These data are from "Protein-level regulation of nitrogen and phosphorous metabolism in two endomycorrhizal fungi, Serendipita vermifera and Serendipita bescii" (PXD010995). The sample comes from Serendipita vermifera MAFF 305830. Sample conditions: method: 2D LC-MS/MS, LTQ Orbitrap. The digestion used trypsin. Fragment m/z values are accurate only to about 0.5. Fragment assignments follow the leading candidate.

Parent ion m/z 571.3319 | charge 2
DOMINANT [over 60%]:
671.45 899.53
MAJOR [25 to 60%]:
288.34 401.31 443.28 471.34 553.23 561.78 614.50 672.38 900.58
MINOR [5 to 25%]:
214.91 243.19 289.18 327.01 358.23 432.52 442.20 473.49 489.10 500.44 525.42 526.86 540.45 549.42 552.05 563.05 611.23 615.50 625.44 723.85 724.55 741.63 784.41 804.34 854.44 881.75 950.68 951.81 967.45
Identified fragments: y2 = 288.34 | y3 = 401.31 | y4 = 500.44 | y5 = 614.50 | y6 = 671.45 | y8 = 899.53 | b2 = 243.19 | b3 = 358.23 | b4 = 471.34 | b8 = 854.44 | b9 = 967.45 | y8-H2O = 881.75 | b6-NH3 = 625.44 | a4 = 443.28 | y5+i = 615.50 | y6+i = 672.38 | y8+i = 900.58
Putative peptide: LEDLGNVLIR
Match probability: 0.99
Could also be: none in contention
Modified residues: none; Chemical formula: C50H88N14O16; Calculated monoisotopic mass: 1140.6503 Da; Precursor error: -0.9 ppm; Backbone bonds with an ion: 8 of 9; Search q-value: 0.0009; Taxon: Serendipita vermifera; Order not fixed by the main ion series: L1-E2